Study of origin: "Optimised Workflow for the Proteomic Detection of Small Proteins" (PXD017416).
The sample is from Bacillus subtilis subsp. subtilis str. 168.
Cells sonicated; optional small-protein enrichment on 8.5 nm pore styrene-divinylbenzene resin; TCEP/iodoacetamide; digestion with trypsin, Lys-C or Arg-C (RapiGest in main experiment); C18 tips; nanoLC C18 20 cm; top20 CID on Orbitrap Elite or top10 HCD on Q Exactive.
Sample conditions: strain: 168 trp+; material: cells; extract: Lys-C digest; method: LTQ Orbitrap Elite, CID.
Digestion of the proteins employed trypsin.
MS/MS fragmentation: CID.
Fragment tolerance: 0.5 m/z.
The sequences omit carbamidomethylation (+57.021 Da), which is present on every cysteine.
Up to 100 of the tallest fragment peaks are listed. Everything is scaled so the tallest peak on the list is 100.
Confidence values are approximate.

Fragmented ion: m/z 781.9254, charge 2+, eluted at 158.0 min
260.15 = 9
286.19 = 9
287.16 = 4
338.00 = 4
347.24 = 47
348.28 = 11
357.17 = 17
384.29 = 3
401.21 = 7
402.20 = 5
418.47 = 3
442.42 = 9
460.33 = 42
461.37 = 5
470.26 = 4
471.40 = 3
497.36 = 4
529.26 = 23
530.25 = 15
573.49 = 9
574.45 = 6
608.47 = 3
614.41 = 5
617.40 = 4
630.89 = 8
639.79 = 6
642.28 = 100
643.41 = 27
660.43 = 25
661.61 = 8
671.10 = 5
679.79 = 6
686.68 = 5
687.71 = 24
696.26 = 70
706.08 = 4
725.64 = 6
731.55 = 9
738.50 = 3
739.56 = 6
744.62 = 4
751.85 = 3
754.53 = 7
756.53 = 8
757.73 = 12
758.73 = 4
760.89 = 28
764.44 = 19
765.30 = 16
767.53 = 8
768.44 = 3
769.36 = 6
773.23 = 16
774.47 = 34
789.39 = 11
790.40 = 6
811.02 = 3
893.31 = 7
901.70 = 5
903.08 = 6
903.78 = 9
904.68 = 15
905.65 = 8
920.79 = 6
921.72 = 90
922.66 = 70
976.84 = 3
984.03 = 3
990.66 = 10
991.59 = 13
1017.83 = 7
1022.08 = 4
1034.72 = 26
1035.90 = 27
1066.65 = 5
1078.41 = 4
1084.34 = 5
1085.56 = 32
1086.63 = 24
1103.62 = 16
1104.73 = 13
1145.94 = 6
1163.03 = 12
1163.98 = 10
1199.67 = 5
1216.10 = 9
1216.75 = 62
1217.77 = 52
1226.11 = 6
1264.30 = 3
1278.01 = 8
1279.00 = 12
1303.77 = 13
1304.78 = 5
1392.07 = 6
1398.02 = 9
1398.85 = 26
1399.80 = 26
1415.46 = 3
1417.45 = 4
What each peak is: 642.28 b5; 921.72 y8; 696.26 y12^2; 1216.75 b10; 1217.77 b10 isotope; 347.24 y3; 460.33 y4; 774.47 y7; 1085.56 b9-18; 1034.72 y9; 1398.85 b12-18; 1399.80 b12-18 isotope; 660.43 y6; 1086.63 b9-18 isotope; 529.26 b4; 773.23 parent-18^2; 1103.62 b9; 1104.73 b9 isotope; 1303.77 b11; 789.39 b6; 286.19 b2; 260.15 y2; 573.49 y5; 442.42 y4-18; 661.61 y6 isotope; 756.53 y7-18; 401.21 b3; 790.40 b6 isotope; 1199.67 b10-17; 614.41 a5; 1304.78 b11 isotope
Suggested sequence: [+43.0058]-ELDQLFNSILSLK [high]
Modified residues: carbamylation on the N-terminus
Chemical formula: C70H115N17O23
Calculated mass: 1561.8352 Da
Precursor mass error: +0.7 ppm
Backbone bonds with an ion: 11 of 12
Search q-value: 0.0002